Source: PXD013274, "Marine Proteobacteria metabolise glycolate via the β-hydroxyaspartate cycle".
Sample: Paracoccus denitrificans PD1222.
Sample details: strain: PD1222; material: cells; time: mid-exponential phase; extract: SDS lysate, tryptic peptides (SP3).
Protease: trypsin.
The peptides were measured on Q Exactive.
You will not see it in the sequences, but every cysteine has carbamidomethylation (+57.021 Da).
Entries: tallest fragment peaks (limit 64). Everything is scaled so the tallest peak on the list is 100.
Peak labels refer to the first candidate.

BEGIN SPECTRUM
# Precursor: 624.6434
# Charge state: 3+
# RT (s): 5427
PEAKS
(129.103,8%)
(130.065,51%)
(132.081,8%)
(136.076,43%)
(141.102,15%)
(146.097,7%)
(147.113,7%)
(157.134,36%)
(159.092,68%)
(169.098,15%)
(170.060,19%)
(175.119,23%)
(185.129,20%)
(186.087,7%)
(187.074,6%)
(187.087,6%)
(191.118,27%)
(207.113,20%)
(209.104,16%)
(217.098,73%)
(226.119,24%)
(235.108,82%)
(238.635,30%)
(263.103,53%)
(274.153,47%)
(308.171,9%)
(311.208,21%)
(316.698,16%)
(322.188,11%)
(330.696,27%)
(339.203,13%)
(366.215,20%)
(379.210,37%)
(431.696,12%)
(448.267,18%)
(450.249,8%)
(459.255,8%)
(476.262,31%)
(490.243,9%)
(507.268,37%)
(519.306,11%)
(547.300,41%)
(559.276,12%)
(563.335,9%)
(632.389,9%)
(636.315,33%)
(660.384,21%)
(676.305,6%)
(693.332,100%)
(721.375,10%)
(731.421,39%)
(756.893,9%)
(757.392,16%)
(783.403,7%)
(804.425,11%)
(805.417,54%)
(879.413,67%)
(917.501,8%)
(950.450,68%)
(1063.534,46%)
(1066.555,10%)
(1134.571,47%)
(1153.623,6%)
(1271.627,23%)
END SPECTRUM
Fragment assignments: 175.119: y1; 322.188: y2; 379.210: y3; 507.268: y4; 636.315: y5; 693.332: y6; 879.413: y7; 950.450: y8; 1063.534: y9; 1134.571: y10; 1271.627: y11; 721.375: y13 2+; 756.893: y14 2+; 805.417: y15 2+; 263.103: b2; 490.243: y4-NH3; 676.305: y6-NH3; 431.696: y7-NH3 2+; 559.276: y10-NH3 2+; 235.108: a2; 141.102: int(PA-CO); 157.134: int(AL-CO); 169.098: int(PA); 185.129: int(AL); 186.087: int(QG); 187.074: int(GE); 209.104: int(HA); 226.119: int(PAG); 308.171: int(GLH); 339.203: int(PAGL); 476.262: int(PAGLH); 547.300: int(PAGLHA); 159.092: Imm-W
Proposed sequence: FDPAGLHALAWGEQGFR
ID confidence: secure
Theoretical neutral mass: 1870.9115 Da | Precursor error: -1.7 ppm | From protein: TRAP dicarboxylate transporter, DctP subunit (Pden_4715, A1BB82) | Precursor neutral mass: 1870.908 Da | Stretches of unproven order: F1-D2, G5-L6